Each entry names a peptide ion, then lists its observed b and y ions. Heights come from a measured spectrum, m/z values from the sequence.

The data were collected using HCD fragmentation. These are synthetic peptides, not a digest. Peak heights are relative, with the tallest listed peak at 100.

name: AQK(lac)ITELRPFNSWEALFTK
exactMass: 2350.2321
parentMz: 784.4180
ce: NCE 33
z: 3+
#mz | intensity | Ion
147.113 | 47 | y1
200.103 | 51 | b2
248.160 | 50 | y2
395.229 | 49 | y3
400.219 | 98 | b3
508.313 | 16 | y4
513.303 | 10 | b4
579.350 | 17 | y5
729.391 | 9 | b12++
743.393 | 8 | b6
748.388 | 12 | y12++
804.930 | 25 | y13++
869.452 | 26 | y14++
919.975 | 100 | y15++
976.517 | 89 | y16++
1076.575 | 51 | y17++
1339.668 | 14 | y11

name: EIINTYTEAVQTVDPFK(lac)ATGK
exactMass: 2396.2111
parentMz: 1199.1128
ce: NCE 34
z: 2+
#mz | intensity | Ion
147.113 | 13 | y1
204.134 | 17 | y2
243.134 | 35 | b2
305.182 | 22 | y3
376.219 | 29 | y4
576.335 | 26 | y5
820.456 | 100 | y7
935.483 | 37 | y8

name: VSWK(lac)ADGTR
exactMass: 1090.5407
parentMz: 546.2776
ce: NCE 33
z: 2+
#mz | intensity | Ion
175.119 | 21 | y1
187.108 | 12 | b2
276.167 | 1 | y2
333.188 | 44 | y3
360.188 | 12 | y6++
448.215 | 23 | y4
453.227 | 26 | y7++
496.743 | 3 | y8++
519.252 | 100 | y5
573.303 | 2 | b4
719.368 | 85 | y6
905.448 | 44 | y7
992.480 | 43 | y8

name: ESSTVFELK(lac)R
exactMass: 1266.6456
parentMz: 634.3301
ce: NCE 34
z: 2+
#mz | intensity | Ion
175.119 | 17 | y1
217.082 | 4 | b2
375.235 | 6 | y2
382.719 | 2 | y5++
405.162 | 1 | b4
488.319 | 17 | y3
504.230 | 1 | b5
617.362 | 25 | y4
764.430 | 100 | y5
863.499 | 27 | y6
964.546 | 12 | y7
1051.578 | 14 | y8
1138.610 | 2 | y9

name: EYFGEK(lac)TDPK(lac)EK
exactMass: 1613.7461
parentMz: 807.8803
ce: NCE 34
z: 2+
#mz | intensity | Ion
147.113 | 14 | y1
276.155 | 7 | y2
293.113 | 23 | b2
476.271 | 9 | y3
497.203 | 2 | b4
573.324 | 100 | y4
688.351 | 11 | y5
789.399 | 28 | y6
989.515 | 16 | y7
1118.558 | 3 | y8
1175.579 | 23 | y9
1322.647 | 4 | y10